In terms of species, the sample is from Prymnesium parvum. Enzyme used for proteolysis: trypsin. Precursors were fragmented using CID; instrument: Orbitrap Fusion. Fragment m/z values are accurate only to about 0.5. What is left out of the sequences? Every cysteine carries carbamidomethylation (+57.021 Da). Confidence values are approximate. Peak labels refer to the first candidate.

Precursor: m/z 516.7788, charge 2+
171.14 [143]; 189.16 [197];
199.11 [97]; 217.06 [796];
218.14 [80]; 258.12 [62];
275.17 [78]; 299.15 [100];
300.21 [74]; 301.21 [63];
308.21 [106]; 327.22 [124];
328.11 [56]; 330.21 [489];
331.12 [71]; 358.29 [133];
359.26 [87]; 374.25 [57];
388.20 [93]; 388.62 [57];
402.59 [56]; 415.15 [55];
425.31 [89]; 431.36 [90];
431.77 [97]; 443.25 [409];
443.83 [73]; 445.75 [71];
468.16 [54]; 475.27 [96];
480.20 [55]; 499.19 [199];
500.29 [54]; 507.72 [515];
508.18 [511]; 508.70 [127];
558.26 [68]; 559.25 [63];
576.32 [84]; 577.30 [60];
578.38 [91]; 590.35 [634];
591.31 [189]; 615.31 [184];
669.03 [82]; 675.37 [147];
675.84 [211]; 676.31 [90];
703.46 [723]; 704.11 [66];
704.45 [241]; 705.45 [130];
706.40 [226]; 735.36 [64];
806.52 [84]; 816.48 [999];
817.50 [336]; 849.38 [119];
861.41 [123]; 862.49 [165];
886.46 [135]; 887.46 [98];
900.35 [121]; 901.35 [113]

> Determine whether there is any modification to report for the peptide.
None.

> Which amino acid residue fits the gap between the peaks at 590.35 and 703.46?
The separation is 113.11, consistent with leucine or isoleucine (L/I) at residue mass 113.08.

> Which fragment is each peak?
* 189.16 = a(2)
* 199.11 = b(2)-H2O
* 217.06 = b(2)
* 258.12 = y(2)-NH3
* 275.17 = y(2)
* 330.21 = b(3)
* 374.25 = y(3)
* 425.31 = b(4)-H2O
* 443.25 = b(4)
* 475.27 = y(4)
* 507.72 = parent-H2O²⁺
* 558.26 = b(5)
* 590.35 = y(5)
* 591.31 = y(5) 13C
* 703.46 = y(6)
* 816.48 = y(7)
* 817.50 = y(7) 13C
* 886.46 = b(8)
* 887.46 = b(8) 13C

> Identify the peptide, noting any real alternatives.
SELLDTVQK - 99%

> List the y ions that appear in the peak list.
y2, y3, y4, y5, y6 and y7.

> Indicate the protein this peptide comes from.
DUF4200 domain-containing protein (AB1Y20_016760, A0AB34I8U0), residues 414 to 422.

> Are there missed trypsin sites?
There are none.

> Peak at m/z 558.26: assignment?
m/z 558.26 is due to b(5), that is, the first 5 residues (SELLD), charge 1+.